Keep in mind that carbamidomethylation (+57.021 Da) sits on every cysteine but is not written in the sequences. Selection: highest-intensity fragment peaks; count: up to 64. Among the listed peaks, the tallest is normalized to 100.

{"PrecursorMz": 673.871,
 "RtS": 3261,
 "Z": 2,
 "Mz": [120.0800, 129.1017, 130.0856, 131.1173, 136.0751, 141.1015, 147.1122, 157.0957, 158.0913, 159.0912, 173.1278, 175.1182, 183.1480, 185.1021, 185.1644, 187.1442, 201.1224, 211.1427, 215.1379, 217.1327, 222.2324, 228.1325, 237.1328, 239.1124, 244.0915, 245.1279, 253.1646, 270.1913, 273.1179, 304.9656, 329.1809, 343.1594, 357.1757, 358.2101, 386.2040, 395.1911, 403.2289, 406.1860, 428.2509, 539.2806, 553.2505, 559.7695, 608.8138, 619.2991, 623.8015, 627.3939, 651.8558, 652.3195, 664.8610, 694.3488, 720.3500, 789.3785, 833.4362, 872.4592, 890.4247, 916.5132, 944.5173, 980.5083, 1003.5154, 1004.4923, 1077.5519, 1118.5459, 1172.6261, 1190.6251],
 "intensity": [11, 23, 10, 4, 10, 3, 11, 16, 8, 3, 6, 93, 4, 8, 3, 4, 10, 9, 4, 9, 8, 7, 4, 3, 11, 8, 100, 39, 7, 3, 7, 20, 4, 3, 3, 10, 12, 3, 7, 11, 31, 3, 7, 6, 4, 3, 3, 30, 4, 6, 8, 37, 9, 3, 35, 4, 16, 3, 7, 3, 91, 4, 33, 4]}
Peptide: IRPFLTSELDR [99%]
Protein match: Kinesin-like protein KIF20A (Kif20a, P97329) | Observed mass: 1345.727 Da
Ion assignments: 120.08: imm F | 158.09: y1-NH3 | 175.12: y1 | 187.14: internal LT-CO | 215.14: internal LT | 217.13: internal PF-CO | 245.13: internal PF | 253.16: b2-NH3 | 270.19: b2 | 273.12: y2-NH3 | 358.21: internal PFL | 386.20: y3-NH3 | 403.23: y3 | 539.28: y9^2+ | 608.81: y10-NH3^2+ | 619.30: y5 | 627.39: b5 | 664.86: prec-H2O^2+ | 720.35: y6 | 833.44: y7 | 944.52: b8 | 980.51: y8 | 1077.55: y9 | 1172.63: b10

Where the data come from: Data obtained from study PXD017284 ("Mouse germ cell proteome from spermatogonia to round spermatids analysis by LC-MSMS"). In terms of species, the sample is from Mus musculus. The sample: material: male germ cells; fraction: fraction 4. Digestion of the proteins employed trypsin. Recorded with HCD fragmentation (instrument: Q Exactive HF).